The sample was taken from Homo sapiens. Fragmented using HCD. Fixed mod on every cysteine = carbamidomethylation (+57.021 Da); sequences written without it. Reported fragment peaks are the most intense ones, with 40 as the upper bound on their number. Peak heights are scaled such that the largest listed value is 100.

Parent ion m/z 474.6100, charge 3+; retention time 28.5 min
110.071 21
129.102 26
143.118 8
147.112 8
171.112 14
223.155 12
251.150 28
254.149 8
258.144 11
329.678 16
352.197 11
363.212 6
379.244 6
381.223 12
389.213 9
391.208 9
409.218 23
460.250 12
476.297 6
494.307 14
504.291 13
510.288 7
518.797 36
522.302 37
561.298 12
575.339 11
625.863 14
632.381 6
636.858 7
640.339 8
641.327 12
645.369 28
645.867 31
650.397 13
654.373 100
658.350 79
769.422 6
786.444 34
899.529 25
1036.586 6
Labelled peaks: 147.112 y1 | 389.213 y3 | 460.250 y4 | 561.298 y5 | 658.350 y6 | 329.678 y6++ | 786.444 y7 | 899.529 y8 | 1036.586 y9 | 518.797 y9++ | 575.339 y10++ | 625.863 y11++ | 654.373 y12++ | 171.112 b2 | 522.302 b5 | 129.102 y1-H2O | 258.144 y2-NH3 | 640.339 y6-H2O | 641.327 y6-NH3 | 769.422 y7-NH3 | 510.288 y9-NH3++ | 645.369 y12-H2O++ | 645.867 y12-NH3++ | 254.149 b3-H2O | 504.291 b5-H2O | 143.118 a2 | 494.307 a5 | 223.155 LH-CO internal | 251.150 LH internal | 352.197 TLH internal | 379.244 HLK internal | 409.218 GTLH internal | 476.297 HLKP internal | 110.071 imm. H
Potential peptides:
- IGTLHLKPTANQK selected as M+1: 90%
PTMs: none
Formula: C63H109N19O18
Monoisotopic mass: 1419.8198 Da
Neutral mass: 1420.808 Da (M+1 peak)
Order not fixed by the main ion series: N11-Q12